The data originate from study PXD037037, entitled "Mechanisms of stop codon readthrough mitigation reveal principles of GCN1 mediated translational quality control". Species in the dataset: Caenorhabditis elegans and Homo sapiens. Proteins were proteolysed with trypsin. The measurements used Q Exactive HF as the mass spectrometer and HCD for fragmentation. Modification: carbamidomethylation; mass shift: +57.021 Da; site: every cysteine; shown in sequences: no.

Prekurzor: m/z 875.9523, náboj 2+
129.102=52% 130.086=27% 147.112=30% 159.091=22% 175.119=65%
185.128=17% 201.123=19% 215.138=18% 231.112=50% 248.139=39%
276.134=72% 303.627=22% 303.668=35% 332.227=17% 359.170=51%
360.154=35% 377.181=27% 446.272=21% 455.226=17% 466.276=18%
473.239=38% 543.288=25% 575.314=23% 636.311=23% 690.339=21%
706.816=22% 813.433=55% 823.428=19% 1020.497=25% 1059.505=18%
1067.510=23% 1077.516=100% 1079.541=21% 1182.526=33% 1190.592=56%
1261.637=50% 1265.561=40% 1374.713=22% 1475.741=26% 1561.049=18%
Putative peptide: QFTLALGTTQDENGKK 99%
PTMs: none | Elemental formula: C75H123N21O27 | Calculated monoisotopic mass: 1749.8897 Da | Explained intensity: 60% | Bond coverage: 11 of 15 | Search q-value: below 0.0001 | Source protein: Sphingomyelin phosphodiesterase 4 (SMPD4, Q9NXE4) | Residues: 678-693 | Protein's organism: Homo sapiens | Order taken from the database: Q1-F2, T8-Q10, G14-K15
Fragment matches: y1-H2O+ 129.10 | y1-NH3+ 130.09 | y1+ 147.11 | internal LA 185.13 | internal TL 215.14 | a2+ 248.14 | b2+ 276.13 | y3+ 332.23 | b3-H2O+ 359.17 | b3-NH3+ 360.15 | b3+ 377.18 | y4+ 446.27 | b4-NH3+ 473.24 | b5-H2O+ 543.29 | y5+ 575.31 | y6+ 690.34 | y9+ 1020.50 | y10-H2O+ 1059.51 | y10+ 1077.52 | y11+ 1190.59 | y12+ 1261.64 | y13+ 1374.71